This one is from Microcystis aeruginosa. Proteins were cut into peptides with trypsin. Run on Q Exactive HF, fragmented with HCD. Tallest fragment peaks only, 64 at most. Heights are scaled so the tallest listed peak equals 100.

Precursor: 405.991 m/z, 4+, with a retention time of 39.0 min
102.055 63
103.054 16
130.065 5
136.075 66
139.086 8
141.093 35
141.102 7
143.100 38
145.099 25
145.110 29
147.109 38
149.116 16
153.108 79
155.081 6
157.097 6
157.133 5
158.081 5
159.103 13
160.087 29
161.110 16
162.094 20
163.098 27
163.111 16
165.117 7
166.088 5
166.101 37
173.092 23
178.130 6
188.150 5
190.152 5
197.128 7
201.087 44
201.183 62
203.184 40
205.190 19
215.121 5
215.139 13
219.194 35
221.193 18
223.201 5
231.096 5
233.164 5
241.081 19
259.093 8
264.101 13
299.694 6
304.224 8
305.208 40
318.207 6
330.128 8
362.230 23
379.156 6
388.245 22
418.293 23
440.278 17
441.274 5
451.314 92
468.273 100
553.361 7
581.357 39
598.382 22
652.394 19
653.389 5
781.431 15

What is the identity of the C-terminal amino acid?
Lysine (K).

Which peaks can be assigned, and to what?
b1: 468.273
y1: 451.314
immonium Y: 136.075
immonium E: 102.055
cleaved tag: 305.208
b2: 581.357
y2: 598.382
b3: 652.394
a1: 440.278
b4: 781.431
internal-AEE: 330.128
a2: 553.361
y2²⁺: 299.694

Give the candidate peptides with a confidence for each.
[iTRAQ8plex]-YLAEELFK[iTRAQ8plex] 99%

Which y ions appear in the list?
y1 and y2.

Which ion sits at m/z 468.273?
Peak at m/z 468.273, assigned b1: the first residue (Y), charge 1+.